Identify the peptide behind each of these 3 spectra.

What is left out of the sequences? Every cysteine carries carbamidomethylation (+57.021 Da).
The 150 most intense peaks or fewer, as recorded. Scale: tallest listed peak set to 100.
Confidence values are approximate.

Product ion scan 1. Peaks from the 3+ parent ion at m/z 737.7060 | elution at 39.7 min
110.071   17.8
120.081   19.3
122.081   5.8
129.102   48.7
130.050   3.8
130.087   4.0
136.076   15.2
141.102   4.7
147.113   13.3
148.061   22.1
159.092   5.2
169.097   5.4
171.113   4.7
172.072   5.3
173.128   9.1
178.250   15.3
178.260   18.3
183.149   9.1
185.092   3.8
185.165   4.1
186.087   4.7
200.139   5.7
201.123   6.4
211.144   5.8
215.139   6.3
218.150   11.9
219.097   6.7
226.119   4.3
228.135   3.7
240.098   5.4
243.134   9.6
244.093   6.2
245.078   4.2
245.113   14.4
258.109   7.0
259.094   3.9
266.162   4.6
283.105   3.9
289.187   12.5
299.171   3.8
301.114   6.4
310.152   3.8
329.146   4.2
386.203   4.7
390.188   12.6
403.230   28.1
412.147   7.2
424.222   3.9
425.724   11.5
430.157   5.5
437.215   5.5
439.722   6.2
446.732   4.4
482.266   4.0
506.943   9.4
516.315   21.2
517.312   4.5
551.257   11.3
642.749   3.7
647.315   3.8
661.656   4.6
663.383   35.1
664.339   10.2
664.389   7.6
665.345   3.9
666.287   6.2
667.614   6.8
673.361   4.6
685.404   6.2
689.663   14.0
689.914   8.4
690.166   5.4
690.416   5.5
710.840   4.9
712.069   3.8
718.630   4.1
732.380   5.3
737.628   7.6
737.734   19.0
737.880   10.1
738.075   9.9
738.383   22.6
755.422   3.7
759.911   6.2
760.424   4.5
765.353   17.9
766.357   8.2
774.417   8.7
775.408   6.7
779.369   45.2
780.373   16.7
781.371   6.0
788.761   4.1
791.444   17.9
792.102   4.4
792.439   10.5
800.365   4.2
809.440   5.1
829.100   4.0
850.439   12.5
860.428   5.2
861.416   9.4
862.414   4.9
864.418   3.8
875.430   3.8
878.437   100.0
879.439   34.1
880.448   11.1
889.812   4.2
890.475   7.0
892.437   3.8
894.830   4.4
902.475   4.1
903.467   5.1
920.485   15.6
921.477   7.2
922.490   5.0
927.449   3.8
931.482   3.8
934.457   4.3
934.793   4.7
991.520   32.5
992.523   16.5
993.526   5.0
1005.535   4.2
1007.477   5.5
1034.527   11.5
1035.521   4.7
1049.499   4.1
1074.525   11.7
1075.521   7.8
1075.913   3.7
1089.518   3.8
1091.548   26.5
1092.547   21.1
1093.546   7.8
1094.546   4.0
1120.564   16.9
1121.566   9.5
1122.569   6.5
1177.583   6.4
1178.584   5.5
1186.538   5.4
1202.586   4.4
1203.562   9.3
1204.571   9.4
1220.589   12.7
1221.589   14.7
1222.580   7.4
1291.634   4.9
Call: LGEHNIDVLEGNEQFINAAK [good]
Explained peaks: 110.071 Imm-H, 120.081 Imm-F, 129.102 y1-H2O, 130.087 y1-NH3, 147.113 y1, 171.113 b2, 172.072 internal GN, 186.087 internal NA, 200.139 y2-H2O, 201.123 y2-NH3, 215.139 internal LE-CO, 218.150 y2, 228.135 internal NI, 240.098 internal EQ-H2O, 243.134 internal LE, 244.093 internal NE, 258.109 internal EQ, 283.105 internal EGN-H2O, 289.187 y3, 299.171 internal INA, 301.114 internal EGN, 386.203 y4-NH3, 390.188 b7²⁺, 403.230 y4, 430.157 internal EGNE, 437.215 b4, 439.722 b8²⁺, 516.315 y5, 551.257 b5, 647.315 b6-NH3, 663.383 y6, 664.339 b6, 664.389 y6 13C, 665.345 b6 13C, 710.840 b13²⁺, 774.417 y7-NH3, 779.369 b7, 780.373 b7 13C, 781.371 b7 13C2, 791.444 y7, 850.439 a8, 860.428 b8-H2O, 861.416 b8-NH3, 862.414 b8-NH3 13C, 878.437 b8, 879.439 b8 13C, 880.448 b8 13C2, 902.475 y8-H2O, 920.485 y8, 991.520 b9, 992.523 b9 13C, 993.526 b9 13C2, 1034.527 y9, 1035.521 y9 13C, 1074.525 y10-NH3, 1075.521 y10-NH3 13C, 1091.548 y10, 1092.547 y10 13C, 1093.546 y10 13C2, 1094.546 y10 13C3, 1120.564 b10, 1121.566 b10 13C, 1122.569 b10 13C2, 1177.583 b11, 1178.584 b11 13C, 1202.586 y11-H2O, 1203.562 y11-NH3, 1204.571 y11-NH3 13C, 1220.589 y11, 1221.589 y11 13C, 1291.634 b12

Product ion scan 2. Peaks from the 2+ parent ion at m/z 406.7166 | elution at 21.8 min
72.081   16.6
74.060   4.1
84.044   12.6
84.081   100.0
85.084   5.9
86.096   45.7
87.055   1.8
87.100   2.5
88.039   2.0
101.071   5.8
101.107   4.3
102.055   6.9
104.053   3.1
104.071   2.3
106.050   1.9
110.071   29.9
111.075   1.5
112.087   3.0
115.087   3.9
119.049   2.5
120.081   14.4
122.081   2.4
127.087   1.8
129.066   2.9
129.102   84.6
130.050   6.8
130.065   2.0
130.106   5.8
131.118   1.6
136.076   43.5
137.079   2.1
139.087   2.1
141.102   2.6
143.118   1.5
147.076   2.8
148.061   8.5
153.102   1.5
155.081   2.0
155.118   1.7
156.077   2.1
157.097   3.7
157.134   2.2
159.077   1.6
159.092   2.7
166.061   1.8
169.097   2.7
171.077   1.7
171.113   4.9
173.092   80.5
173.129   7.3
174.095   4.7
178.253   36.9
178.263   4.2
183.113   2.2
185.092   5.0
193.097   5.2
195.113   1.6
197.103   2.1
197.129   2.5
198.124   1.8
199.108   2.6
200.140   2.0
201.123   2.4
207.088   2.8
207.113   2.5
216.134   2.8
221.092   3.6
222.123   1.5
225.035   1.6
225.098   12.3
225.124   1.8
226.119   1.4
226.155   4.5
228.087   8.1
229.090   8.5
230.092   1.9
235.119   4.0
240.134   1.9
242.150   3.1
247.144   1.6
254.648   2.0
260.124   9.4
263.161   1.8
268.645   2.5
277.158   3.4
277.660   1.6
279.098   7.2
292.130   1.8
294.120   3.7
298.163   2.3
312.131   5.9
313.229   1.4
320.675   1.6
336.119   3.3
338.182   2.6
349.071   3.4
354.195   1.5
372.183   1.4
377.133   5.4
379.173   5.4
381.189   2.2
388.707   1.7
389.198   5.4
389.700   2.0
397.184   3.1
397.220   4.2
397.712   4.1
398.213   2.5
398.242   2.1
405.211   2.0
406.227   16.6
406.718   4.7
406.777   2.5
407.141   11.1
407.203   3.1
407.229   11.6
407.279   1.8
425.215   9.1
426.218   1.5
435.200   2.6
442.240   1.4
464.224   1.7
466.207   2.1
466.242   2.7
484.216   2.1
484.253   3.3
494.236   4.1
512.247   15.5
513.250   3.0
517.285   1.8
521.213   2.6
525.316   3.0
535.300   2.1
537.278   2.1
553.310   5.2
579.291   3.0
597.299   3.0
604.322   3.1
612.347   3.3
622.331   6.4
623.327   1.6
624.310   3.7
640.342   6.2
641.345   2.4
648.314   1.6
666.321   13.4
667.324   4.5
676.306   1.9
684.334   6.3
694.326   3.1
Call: KSLSHSPG [firm]
Explained peaks: 84.081 Imm-K-NH3, 85.084 Imm-K-NH3 13C, 86.096 Imm-L/I, 87.100 Imm-L/I 13C, 101.107 a1, 110.071 Imm-H, 111.075 Imm-H 13C, 155.081 y2-H2O, 173.092 y2, 174.095 y2 13C, 198.124 b2-H2O, 199.108 b2-NH3, 216.134 b2, 260.124 y3, 268.645 b5-NH3²⁺, 277.158 b5²⁺, 277.660 b5²⁺ 13C, 294.120 internal SHS-H2O, 312.131 internal SHS, 320.675 b6²⁺, 338.182 internal LSH, 379.173 y4-H2O, 397.184 y4, 397.712 precursor-H2O²⁺, 398.213 precursor-H2O²⁺ 13C, 398.242 b4-H2O, 406.718 precursor²⁺, 425.215 internal SLSH, 426.218 internal SLSH 13C, 466.207 y5-H2O, 484.216 y5, 525.316 a5, 535.300 b5-H2O, 553.310 b5, 579.291 y6-H2O, 597.299 y6, 612.347 a6, 622.331 b6-H2O, 640.342 b6, 641.345 b6 13C, 666.321 y7-H2O, 667.324 y7-H2O 13C, 684.334 y7

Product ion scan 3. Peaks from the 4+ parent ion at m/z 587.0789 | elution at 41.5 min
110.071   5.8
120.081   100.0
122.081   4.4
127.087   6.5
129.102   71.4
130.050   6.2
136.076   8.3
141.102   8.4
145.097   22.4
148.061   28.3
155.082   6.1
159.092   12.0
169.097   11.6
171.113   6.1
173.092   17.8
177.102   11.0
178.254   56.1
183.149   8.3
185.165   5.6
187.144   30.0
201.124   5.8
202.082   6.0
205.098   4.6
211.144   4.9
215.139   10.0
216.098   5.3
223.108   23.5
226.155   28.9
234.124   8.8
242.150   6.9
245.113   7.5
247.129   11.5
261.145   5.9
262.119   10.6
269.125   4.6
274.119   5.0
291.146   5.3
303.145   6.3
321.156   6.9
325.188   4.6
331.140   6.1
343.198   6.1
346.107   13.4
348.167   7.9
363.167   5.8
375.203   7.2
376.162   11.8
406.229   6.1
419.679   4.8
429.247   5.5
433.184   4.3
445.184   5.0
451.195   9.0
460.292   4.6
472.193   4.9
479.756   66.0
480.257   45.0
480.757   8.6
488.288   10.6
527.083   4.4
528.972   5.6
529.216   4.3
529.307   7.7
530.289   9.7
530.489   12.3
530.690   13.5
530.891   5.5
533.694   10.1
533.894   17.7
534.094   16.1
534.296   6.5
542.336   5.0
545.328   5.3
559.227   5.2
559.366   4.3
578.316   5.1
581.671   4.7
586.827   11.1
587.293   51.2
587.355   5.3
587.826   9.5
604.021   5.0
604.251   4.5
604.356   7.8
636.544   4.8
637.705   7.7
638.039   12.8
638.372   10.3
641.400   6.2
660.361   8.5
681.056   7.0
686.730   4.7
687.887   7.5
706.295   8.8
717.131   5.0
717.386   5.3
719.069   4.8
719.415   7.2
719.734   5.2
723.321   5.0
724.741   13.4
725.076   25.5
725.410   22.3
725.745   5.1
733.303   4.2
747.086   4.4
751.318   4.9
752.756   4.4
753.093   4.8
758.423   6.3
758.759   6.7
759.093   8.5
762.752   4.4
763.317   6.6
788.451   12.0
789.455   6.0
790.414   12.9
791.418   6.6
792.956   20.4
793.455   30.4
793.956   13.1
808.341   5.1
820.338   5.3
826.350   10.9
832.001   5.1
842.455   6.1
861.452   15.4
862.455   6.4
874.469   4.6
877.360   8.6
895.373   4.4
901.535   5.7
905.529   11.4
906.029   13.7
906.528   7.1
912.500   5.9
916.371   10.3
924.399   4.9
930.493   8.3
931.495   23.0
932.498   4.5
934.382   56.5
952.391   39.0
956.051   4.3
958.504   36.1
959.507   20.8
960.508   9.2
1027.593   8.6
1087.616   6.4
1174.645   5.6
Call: ATNFTPKPITVSWLKDGKLVE via the M+1 peak [firm]
Explained peaks: 120.081 Imm-F, 130.050 y1-H2O, 145.097 a2, 148.061 y1, 155.082 b2-H2O, 159.092 Imm-W, 173.092 b2, 247.129 y2, 269.125 b3-H2O, 363.167 internal TNF, 429.247 internal KDGK, 528.972 y14³⁺, 529.307 y14³⁺ 13C, 545.328 y5, 586.827 precursor⁴⁺, 604.021 y16³⁺, 604.356 y16³⁺ 13C, 637.705 y17³⁺, 638.039 y17³⁺ 13C, 638.372 y17³⁺ 13C2, 660.361 y6, 686.730 y18³⁺, 687.887 y12²⁺, 724.741 y19³⁺, 725.076 y19³⁺ 13C, 725.410 y19³⁺ 13C2, 725.745 y19³⁺ 13C3, 758.423 y20³⁺, 758.759 y20³⁺ 13C, 759.093 y20³⁺ 13C2, 788.451 y7, 789.455 y7 13C, 792.956 y14²⁺, 793.455 y14²⁺ 13C, 793.956 y14²⁺ 13C2, 901.535 y8, 905.529 y16²⁺, 906.029 y16²⁺ 13C, 906.528 y16²⁺ 13C2, 956.051 y17²⁺, 1087.616 y9, 1174.645 y10

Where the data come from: Sampled organism(s): Homo sapiens. The study examines how ACAD10 and ACAD11 metabolize 4-hydroxy fatty acids and how ACAD10 is internally cleaved during maturation. This dataset contains proteomic analysis of HA-tagged ACAD10 pulled down from HepG2 cells, used to map the internal cleavage site of ACAD10 by searching with trypsin or GluC (semi-specific) digestion settings. HA/SBP-tagged ACAD10 affinity-purified from HepG2 lysate with anti-HA or streptavidin beads; S-Trap digestion with trypsin/LysC; nano-LC reversed-phase C18 gradient; Orbitrap Fusion Lumos DDA with HCD, Orbitrap MS1/MS2; Proteome Discoverer Sequest search. Experimental condition: material: cell lysate affinity pull-down; extract: anti-HA pull-down. Cleavage enzyme: Glu-C. Acquisition details: instrument Orbitrap Fusion Lumos, fragmentation HCD.